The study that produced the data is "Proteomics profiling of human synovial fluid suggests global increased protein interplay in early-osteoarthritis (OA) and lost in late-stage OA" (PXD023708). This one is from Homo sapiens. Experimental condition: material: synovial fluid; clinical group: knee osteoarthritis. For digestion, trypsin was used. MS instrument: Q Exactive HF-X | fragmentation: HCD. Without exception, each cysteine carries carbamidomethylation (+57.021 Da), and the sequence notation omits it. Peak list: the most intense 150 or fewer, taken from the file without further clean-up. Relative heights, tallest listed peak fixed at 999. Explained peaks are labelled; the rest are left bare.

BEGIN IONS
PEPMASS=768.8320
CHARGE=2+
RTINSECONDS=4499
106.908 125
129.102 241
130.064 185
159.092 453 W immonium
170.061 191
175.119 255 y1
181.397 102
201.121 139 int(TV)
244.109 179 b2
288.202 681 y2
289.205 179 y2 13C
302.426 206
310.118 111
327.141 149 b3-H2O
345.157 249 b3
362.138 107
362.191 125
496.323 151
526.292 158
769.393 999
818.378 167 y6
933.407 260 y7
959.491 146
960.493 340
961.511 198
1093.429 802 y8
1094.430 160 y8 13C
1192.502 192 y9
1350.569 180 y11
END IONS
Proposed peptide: WGTVCDDNWDLR, firm
Modifications: only the fixed ones; Chemical formula: C66H93N19O22S; Precursor error: +2.0 ppm; Share of listed intensity explained: 54%; Backbone bonds with an ion: 8 of 11; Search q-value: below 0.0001; Protein: Soluble scavenger receptor cysteine-rich domain-containing protein SSC5D (SSC5D, A1L4H1); Species: Homo sapiens; Order taken from the database: D7-D10